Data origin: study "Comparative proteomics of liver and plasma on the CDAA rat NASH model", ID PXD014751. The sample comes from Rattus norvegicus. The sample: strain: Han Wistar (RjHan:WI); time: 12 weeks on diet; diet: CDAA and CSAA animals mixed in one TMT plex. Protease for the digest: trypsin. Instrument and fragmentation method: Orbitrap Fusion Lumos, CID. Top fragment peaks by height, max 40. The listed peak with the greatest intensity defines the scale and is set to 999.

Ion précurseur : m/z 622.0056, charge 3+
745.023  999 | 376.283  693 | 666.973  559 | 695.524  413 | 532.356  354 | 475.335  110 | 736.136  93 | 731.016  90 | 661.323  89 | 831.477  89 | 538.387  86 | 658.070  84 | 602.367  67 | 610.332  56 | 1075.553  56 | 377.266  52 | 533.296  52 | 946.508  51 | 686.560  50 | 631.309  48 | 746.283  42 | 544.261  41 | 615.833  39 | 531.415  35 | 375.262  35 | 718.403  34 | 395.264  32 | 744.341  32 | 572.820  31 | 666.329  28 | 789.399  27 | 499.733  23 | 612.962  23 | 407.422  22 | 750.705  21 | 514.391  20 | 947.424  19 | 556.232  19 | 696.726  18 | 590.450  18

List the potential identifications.
(+229.16)-SNLSSLDEQEGVK(+229.16) - 99%

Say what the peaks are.
376.283  y1
532.356  y3
475.335  y2
831.477  b6
1075.553  b8
946.508  b7
718.403  b5

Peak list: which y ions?
y1, y2 and y3.

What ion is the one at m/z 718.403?
m/z 718.403 corresponds to b5, i.e. the first 5 residues (SNLSS), charge 1+.

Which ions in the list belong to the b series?
b5, b6, b7 and b8.